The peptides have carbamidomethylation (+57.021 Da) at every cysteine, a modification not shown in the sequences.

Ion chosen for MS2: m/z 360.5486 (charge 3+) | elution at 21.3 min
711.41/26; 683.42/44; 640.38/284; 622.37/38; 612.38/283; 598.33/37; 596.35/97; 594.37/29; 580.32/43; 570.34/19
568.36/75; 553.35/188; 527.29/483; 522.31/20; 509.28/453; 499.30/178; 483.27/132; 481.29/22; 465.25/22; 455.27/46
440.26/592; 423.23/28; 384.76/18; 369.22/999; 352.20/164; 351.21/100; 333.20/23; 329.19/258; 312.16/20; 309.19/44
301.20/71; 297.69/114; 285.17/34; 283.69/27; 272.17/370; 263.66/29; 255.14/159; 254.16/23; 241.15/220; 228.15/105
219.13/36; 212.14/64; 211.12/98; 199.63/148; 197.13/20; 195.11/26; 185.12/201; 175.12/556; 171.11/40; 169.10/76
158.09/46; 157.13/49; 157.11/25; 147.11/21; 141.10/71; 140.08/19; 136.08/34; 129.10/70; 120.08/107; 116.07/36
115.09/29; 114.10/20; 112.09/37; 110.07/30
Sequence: ARTPTLAPPR
Estimated confidence: 0.99
Runners-up: none found
PTMs: none; Elemental formula: C47H82N16O13; Calculated mass: 1078.6247 Da; Precursor error: -0.7 ppm; Explained intensity: 77%; Bonds covered: 7 of 9; Measured neutral mass: 1078.624 Da; Order not shown by the fragments: A1-R2, P4-T5
Identified fragments: 369.22 y3+, 440.26 y4+, 175.12 y1+, 527.29 b5+, 509.28 b5-H2O+, 272.17 y2+, 640.38 b6+, 612.38 a6+, 329.19 b3+, 185.12 y3++, 553.35 y5+, 499.30 a5+, 352.20 y3-NH3+, 255.14 y2-NH3+, 228.15 b2+, 351.21 y3-H2O+, 211.12 b2-NH3+, 169.10 AP internal, 141.10 AP-CO internal, 301.20 a3+, 158.09 y1-NH3+, 683.42 a7+, 622.37 b6-H2O+, 112.09 Imm-R-NH3, 423.23 y4-NH3+, 711.41 b7+, 195.11 PP internal, 157.11 y1-H2O+, 254.16 y2-H2O+

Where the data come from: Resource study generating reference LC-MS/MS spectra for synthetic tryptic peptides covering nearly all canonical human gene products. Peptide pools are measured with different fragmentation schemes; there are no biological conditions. Experimental condition: run type: standard. Dissociation method: HCD. The peptides are synthetic standards.